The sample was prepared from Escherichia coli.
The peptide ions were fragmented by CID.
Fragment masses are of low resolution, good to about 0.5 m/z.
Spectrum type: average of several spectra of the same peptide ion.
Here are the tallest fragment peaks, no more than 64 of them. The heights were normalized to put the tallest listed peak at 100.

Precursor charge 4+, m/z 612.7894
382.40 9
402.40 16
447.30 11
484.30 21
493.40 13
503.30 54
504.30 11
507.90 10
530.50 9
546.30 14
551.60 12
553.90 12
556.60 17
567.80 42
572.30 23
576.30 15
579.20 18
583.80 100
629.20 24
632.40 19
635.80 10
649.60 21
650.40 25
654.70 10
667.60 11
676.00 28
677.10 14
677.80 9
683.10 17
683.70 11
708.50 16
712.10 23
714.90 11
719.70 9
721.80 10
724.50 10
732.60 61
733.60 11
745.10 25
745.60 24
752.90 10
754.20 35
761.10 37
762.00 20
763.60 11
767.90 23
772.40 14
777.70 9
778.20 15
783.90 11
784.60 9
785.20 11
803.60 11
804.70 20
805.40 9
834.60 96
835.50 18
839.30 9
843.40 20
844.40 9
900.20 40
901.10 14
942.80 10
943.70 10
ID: VPAYDPEAVAEHAIGM(ox)MM(ox)TLNR
Assignment confidence: 0.80
Alternative assignments: VPAYDPEAVAEHAIGMM(ox)M(ox)TLNR [0.15]
The fragments leave the site open.
Organism: Escherichia coli
Interpreted peaks (first sequence): 402.40 y3, 503.30 y4, 650.40 y5, 754.20 y13++, 803.60 y14++, 546.30 b5, 772.40 b7, 843.40 b8, 676.00 b13++, 732.60 b14++, 761.10 b15++, 834.60 b16++, 900.20 b17++, 504.30 y4 isotope, 844.40 b8 isotope